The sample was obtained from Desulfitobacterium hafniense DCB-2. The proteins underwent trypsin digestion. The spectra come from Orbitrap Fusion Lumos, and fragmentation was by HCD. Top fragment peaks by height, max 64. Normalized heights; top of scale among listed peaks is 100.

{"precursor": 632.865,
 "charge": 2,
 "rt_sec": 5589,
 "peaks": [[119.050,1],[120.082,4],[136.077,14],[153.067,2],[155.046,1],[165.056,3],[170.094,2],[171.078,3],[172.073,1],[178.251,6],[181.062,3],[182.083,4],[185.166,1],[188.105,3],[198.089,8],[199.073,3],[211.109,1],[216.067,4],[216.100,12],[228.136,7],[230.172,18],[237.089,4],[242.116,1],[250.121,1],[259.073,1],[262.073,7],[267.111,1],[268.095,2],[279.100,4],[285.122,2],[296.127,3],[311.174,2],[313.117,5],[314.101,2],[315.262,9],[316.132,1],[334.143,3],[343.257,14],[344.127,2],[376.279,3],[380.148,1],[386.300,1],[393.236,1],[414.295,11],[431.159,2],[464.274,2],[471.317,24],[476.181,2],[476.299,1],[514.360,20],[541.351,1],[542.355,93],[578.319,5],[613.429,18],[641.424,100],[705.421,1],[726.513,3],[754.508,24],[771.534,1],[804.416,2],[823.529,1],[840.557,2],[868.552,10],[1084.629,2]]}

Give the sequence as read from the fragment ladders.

Precursor m/z 632.865, charge 2+, neutral mass 1263.715 Da.

b ions read from the N-terminal end; the starting point is a proton (1.007):
b1 343.257: +342.250 = L/I with the terminal +229.16
b2 414.295: +71.038 = A
b3 471.317: +57.022 = G
b4 542.355: +71.038 = A
b5 641.424: +99.069 = V
b6 754.508: +113.084 = L/I
b7 868.552: +114.044 = N
Gap between the last b ion and the whole peptide (MH+, less water): 378.16 = residues left unassigned

Result: [TMT6plex]-LAGAVLN(378.16 Da), incomplete where a mass is shown. L stands for leucine or isoleucine, which have the same mass.

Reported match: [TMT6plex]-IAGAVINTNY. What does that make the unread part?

Gap 378.16 -> TNY (378.154)
Total: 1263.703 Da calculated, 1263.715 Da from the precursor.

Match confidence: 0.99
Annotated peaks: 136.077 = imm Y; 182.083 = y1; 188.105 = int(NT-CO); 198.089 = int(NT-H2O); 216.100 = int(NT); 228.136 = int(IN); 230.172 = cleaved tag; 279.100 = y2-NH3; 296.127 = y2; 315.262 = a1; 343.257 = b1; 380.148 = y3-NH3; 386.300 = a2; 414.295 = b2; 471.317 = b3; 514.360 = a4; 542.355 = b4; 613.429 = a5; 641.424 = b5; 726.513 = a6; 754.508 = b6; 840.557 = a7; 868.552 = b7